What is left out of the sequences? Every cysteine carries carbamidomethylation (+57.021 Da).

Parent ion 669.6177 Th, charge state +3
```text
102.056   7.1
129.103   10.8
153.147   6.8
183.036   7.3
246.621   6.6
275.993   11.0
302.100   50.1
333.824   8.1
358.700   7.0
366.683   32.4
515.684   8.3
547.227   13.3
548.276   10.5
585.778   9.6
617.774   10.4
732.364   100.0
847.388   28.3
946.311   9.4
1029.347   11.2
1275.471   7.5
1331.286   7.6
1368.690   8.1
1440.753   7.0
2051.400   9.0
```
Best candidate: HTSSDCEETLDPSTGNTR (prob. 0.60); else other (prob. 0.40)
Ion assignments: {"102.056": "E immonium", "366.683": "y7 2+", "548.276": "y5", "732.364": "y7", "847.388": "y8", "946.311": "b8", "1029.347": "b9-H2O", "1275.471": "b11"}

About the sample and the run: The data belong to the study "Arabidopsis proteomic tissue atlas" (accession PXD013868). The sample under study is from Arabidopsis thaliana. The sample: strain: Columbia-0; genotype: wild type. The peptides result from digestion with trypsin. Which instrument and fragmentation? Q Exactive HF and HCD.